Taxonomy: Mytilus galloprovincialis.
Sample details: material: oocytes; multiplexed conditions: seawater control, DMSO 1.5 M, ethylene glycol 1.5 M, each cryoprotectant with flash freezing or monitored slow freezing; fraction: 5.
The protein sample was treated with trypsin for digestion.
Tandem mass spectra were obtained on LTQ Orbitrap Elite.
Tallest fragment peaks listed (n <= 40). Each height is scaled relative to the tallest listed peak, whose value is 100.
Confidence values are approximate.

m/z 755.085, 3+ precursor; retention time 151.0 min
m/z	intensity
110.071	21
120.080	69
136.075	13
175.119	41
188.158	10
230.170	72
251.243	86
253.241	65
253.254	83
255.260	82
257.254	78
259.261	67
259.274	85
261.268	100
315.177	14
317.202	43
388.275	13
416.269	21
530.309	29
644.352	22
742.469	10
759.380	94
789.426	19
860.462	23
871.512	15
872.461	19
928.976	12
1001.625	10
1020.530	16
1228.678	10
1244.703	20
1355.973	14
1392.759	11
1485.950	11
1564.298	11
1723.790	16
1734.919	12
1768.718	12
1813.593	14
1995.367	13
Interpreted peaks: b5 = 759.380, intact tag = 230.170, immonium F = 120.080, b1 = 317.202, y1 = 175.119, b3 = 530.309, b4 = 644.352, b2 = 416.269, y8 = 1244.703, b6 = 872.461, y5-NH3 = 871.512, a2 = 388.275, y4-NH3 = 742.469, y6 = 1001.625
Best hit: (tmt)-SVNNDLFNEIENLK(tmt)R [confident, 99%]
Mods: a TMT 6/10/11-plex tag on the N-terminus and a TMT 6/10/11-plex tag on K14 | Molecular formula: C93[13C]8H165N25[15N]2O31 | Calculated monoisotopic mass: 2262.2374 Da | Intensity explained: 35% | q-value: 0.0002 | Protein match: UDP-glucuronic acid decarboxylase 1 (MGAL_10B029895, A0A8B6EBV5) | Protein positions: 44-58 | Observed mass: 2262.233 Da | Residues the ladder does not order: N8-E9, I10-K14